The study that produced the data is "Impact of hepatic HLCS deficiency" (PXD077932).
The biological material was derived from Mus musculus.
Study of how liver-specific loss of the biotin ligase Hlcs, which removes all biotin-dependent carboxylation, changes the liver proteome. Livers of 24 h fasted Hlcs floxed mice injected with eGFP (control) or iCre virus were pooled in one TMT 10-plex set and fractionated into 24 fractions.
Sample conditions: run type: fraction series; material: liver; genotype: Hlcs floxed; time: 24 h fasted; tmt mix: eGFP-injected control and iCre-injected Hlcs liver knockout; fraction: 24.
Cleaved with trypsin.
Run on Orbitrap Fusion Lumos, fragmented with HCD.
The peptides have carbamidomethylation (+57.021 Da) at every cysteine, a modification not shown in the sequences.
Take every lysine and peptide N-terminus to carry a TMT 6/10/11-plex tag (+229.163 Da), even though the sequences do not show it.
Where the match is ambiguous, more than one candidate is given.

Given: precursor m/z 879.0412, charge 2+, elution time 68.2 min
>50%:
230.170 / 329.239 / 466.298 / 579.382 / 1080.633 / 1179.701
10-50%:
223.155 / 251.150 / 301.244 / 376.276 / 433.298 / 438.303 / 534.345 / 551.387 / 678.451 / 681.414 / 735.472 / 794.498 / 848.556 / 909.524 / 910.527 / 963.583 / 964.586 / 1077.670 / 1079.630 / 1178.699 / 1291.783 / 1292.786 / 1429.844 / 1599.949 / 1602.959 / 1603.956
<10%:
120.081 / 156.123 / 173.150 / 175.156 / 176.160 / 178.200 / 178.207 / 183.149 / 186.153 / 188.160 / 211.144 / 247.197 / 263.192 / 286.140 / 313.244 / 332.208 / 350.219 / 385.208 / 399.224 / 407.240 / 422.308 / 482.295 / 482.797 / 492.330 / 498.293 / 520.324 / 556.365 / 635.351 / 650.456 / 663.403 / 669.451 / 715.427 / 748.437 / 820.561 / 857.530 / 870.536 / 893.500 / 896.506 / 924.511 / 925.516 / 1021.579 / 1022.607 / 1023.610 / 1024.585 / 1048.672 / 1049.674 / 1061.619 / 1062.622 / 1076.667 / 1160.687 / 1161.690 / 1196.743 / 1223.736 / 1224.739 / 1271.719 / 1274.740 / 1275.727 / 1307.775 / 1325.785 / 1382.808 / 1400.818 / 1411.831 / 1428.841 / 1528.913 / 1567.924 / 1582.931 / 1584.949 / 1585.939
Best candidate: VHLVGIDIFTGK (very high, 99%)
PTMs: only the fixed ones
Molecular formula: C77[13C]8H139N17[15N]2O20
Calculated mass: 1756.0653 Da
Error: +1.5 ppm
Share of listed intensity explained: 69%
Bond coverage: 11 of 11
Observed mass: 1756.068 Da
Order taken from the database: none
Fragment assignments: 120.081 = F immonium, 223.155 = int. HL-28, 230.170 = intact tag, 251.150 = int. HL, 286.140 = int. GID, 301.244 = a1, 329.239 = b1, 350.219 = int. HLV, 376.276 = y1, 385.208 = int. VGID, 399.224 = int. GIDI, 407.240 = int. HLVG, 433.298 = y2, 438.303 = a2, 466.298 = b2, 482.295 = b7(2+), 534.345 = y3, 551.387 = a3, 579.382 = b3, 650.456 = a4, 663.403 = y4-18, 678.451 = b4, 681.414 = y4, 735.472 = b5, 794.498 = y5, 820.561 = a6, 848.556 = b6, 909.524 = y6, 910.527 = y6 13C, 963.583 = b7, 964.586 = b7 13C, 1022.607 = y7, 1023.610 = y7 13C, 1048.672 = a8, 1049.674 = a8 13C, 1061.619 = y8-18, 1076.667 = b8, 1079.630 = y8, 1160.687 = y9-18, 1178.699 = y9, 1223.736 = b9, 1291.783 = y10, 1428.841 = y11